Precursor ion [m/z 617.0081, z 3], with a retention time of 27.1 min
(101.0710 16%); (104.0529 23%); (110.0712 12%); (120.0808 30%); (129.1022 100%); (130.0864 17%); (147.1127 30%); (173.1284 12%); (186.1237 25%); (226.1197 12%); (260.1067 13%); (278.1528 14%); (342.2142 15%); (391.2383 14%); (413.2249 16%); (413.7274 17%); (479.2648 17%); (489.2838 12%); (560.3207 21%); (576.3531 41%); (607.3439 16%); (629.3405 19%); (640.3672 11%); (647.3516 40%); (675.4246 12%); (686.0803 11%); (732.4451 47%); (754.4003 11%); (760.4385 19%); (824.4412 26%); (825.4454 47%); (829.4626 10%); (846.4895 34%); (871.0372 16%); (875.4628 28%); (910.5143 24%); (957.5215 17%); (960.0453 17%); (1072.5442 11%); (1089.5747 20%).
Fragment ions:
147.1127	y1
278.1528	y2
391.2383	y3
576.3531	y5
675.4246	y6
732.4451	y7
846.4895	y8
1089.5747	y10
754.4003	y14(2+)
342.2142	b3
489.2838	b4
560.3207	b5
647.3516	b6
760.4385	b7
875.4628	b8
129.1022	y1-H2O
130.0864	y1-NH3
829.4626	y8-NH3
957.5215	y9-NH3
479.2648	y9-NH3(2+)
1072.5442	y10-NH3
226.1197	b2-NH3
629.3405	b6-H2O
186.1237	internal-GK
101.0710	Imm-Q
104.0529	Imm-M
120.0808	Imm-F
Possible identities: {"KNVFASIDQNGVGKLMK": "99%"}
Molecular formula: C81H137N23O24S
Monoisotopic mass: 1847.9928 Da
Cleavages seen: 13 of 16

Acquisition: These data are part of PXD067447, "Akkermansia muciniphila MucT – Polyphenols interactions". Sample organism: Akkermansia muciniphila ATCC BAA-835. Recorded for this sample: strain: MucT (ATCC BAA-835); material: cells; medium: basal medium; treatment: vehicle control; time: 21 h. The protease here was trypsin. Recorded with HCD fragmentation (instrument: Orbitrap Exploris 480).